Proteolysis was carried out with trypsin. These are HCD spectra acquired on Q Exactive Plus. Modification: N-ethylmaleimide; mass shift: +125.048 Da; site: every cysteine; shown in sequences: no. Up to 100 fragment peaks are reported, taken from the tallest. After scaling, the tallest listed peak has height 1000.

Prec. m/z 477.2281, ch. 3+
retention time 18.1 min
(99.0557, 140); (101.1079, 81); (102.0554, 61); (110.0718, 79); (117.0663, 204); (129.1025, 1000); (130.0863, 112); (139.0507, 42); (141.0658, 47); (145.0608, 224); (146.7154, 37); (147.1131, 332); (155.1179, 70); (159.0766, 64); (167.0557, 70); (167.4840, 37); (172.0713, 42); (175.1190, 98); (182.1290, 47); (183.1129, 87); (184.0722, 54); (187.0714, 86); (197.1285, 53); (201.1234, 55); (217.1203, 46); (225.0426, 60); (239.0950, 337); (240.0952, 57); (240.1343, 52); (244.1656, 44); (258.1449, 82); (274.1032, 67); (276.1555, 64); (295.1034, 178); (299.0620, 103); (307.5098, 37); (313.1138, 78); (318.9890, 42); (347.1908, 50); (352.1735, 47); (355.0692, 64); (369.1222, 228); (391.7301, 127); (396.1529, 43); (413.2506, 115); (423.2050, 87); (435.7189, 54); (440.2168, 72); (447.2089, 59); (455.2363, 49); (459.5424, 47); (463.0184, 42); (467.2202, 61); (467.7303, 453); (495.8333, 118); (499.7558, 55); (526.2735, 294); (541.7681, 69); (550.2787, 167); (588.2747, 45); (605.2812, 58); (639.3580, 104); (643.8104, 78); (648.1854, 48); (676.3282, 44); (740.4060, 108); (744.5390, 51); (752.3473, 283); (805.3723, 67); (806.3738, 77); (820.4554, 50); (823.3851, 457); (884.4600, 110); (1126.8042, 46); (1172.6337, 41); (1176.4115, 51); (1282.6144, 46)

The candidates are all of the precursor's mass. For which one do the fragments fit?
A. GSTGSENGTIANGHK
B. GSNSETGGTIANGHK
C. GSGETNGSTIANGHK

Option C. Matches (b and y ions) = 6 for A, 6 for B and 9 for C.

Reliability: 0.99
Peak annotations: {"imm. K": 101.1079, "imm. E": 102.0554, "imm. H": 110.0718, "a2": 117.0663, "y1-H2O": 129.1025, "y1-NH3": 130.0863, "b2": 145.0608, "y1": 147.1131, "b3-H2O": 184.0722, "internal SGE": 274.1032, "b4-H2O": 313.1138, "y4": 455.2363, "y10^2+": 499.7558, "y5": 526.2735, "y11-NH3^2+": 541.7681, "y11^2+": 550.2787, "y6": 639.3580, "y7": 740.4060, "y9": 884.4600}
Probably mixed in: KAFEEAEK/2 at m/z 476.24, with y2 276.1555, y3 347.1908, y5 605.2812, b6 676.3282, y6 752.3473, b7 805.3723, y7 823.3851